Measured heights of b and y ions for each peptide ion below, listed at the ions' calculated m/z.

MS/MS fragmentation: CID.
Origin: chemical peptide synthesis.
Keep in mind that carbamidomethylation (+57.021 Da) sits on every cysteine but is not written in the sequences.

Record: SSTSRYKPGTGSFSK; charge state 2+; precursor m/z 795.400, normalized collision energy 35
363.151 2 b_4
381.213 2 y_3
468.245 3 y_4
519.252 12 b_5
525.267 7 y_5
533.270 1 b_10 2+
561.781 2 b_11 2+
605.297 1 b_12 2+
614.328 2 y_11 2+
626.314 5 y_6
657.844 3 y_12 2+
678.831 13 b_13 2+
682.315 12 b_6
683.336 9 y_7
708.367 4 y_13 2+
722.347 26 b_14 2+
751.884 4 y_14 2+
780.389 96 y_8
810.410 100 b_7
907.463 3 b_8
908.484 6 y_9
964.485 4 b_9
1065.532 5 b_10
1071.547 6 y_10
1122.554 5 b_11
1209.586 2 b_12
1356.654 3 b_13

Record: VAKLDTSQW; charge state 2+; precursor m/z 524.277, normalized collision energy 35
171.113 6 b_2
205.097 39 y_1
299.208 8 b_3
314.687 9 b_6 2+
333.156 11 y_2
358.203 1 b_7 2+
412.292 11 b_4
420.188 11 y_3
422.232 10 b_8 2+
439.224 1 y_7 2+
474.743 1 y_8 2+
628.366 19 b_6
636.262 6 y_5
715.398 16 b_7
749.346 23 y_6
843.457 100 b_8
877.441 27 y_7
948.479 5 y_8

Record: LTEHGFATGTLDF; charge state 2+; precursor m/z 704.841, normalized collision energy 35
215.139 1 b_2
281.113 11 y_2
394.197 3 y_3
457.722 1 b_9 2+
481.241 2 b_4
495.245 2 y_4
508.246 6 b_10 2+
538.262 2 b_5
552.266 8 y_5
564.788 6 b_11 2+
597.775 5 y_11 2+
622.301 100 b_12 2+
648.299 5 y_12 2+
653.314 17 y_6
685.330 12 b_6
724.351 7 y_7
756.367 24 b_7
857.415 18 b_8
914.437 5 b_9
928.441 1 y_9
1015.484 13 b_10
1065.500 1 y_10
1128.568 28 b_11
1194.543 2 y_11
1243.595 4 b_12

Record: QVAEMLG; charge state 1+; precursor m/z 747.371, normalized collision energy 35
228.134 1 b_2
299.171 1 b_3
320.164 2 y_3
428.214 9 b_4
449.206 3 y_4
520.244 7 y_5
559.254 31 b_5
619.312 1 y_6
672.339 100 b_6

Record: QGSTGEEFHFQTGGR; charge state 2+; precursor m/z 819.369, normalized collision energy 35
289.162 8 y_3
374.167 3 b_4
390.210 18 y_4
475.236 6 y_8 2+
487.204 3 b_9 2+
518.268 25 y_5
539.757 2 y_9 2+
560.231 5 b_6
604.278 9 y_10 2+
624.768 3 b_11 2+
632.789 8 y_11 2+
665.337 51 y_6
675.291 2 b_12 2+
683.313 6 y_12 2+
689.274 6 b_7
703.802 3 b_13 2+
726.829 29 y_13 2+
732.313 8 b_14 2+
755.339 26 y_14 2+
802.395 100 y_7
836.342 9 b_8
949.464 31 y_8
973.401 8 b_9
1078.506 12 y_9
1120.469 8 b_10
1207.549 5 y_10
1248.528 5 b_11
1264.571 6 y_11
1365.618 3 y_12
1463.619 3 b_14

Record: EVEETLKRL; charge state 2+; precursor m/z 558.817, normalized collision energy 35
229.118 6 b_2
265.195 2 y_4 2+
288.203 20 y_2
315.719 4 y_5 2+
358.161 24 b_3
380.240 9 y_6 2+
416.298 17 y_3
444.761 58 y_7 2+
487.203 3 b_4
493.269 100 b_8 2+
494.295 26 y_8 2+
529.382 32 y_4
588.251 2 b_5
630.430 25 y_5
701.335 4 b_6
759.472 23 y_6
888.515 32 y_7
985.531 4 b_8
987.583 1 y_8

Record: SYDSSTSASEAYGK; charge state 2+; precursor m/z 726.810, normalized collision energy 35
251.103 18 b_2
366.130 29 b_3
367.198 41 y_3
438.235 33 y_4
453.162 25 b_4
540.194 18 b_5
567.277 25 y_5
601.762 16 y_12 2+
641.241 18 b_6
654.309 96 y_6
683.294 8 y_13 2+
799.310 22 b_8
812.378 100 y_8
886.342 10 b_9
913.426 92 y_9
1000.458 55 y_10
1015.385 12 b_10
1086.422 20 b_11
1087.490 63 y_11
1202.517 98 y_12
1249.485 39 b_12
1306.507 6 b_13

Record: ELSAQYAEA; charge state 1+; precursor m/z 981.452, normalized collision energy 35
453.198 4 y_4
529.262 8 b_5
581.257 8 y_5
652.294 5 y_6
692.325 27 b_6
739.326 8 y_7
763.362 45 b_7
852.410 1 y_8
892.405 100 b_8

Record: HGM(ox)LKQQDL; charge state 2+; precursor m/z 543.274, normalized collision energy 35
195.088 12 b_2
247.129 3 y_2
316.174 1 y_5 2+
342.123 4 b_3
356.184 3 b_6 2+
375.187 4 y_3
420.213 13 b_7 2+
446.234 18 y_7 2+
455.207 22 b_4
477.727 100 b_8 2+
503.246 11 y_4
583.302 12 b_5
631.341 7 y_5
711.361 5 b_6
744.425 6 y_6
839.419 2 b_7
891.460 9 y_7
948.482 13 y_8

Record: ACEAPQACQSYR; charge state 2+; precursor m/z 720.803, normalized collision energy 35
232.075 10 b_2
338.182 3 y_2
361.118 12 b_3
425.214 7 y_3
432.155 20 b_4
505.230 15 y_8 2+
540.748 5 y_9 2+
553.273 6 y_4
605.269 4 y_10 2+
657.266 5 b_6
685.285 3 y_11 2+
713.304 12 y_5
728.303 3 b_7
784.341 13 y_6
888.334 4 b_8
912.399 3 y_7
1009.452 100 y_8
1016.392 5 b_9
1080.489 20 y_9
1103.424 3 b_10
1209.532 11 y_10
1266.488 3 b_11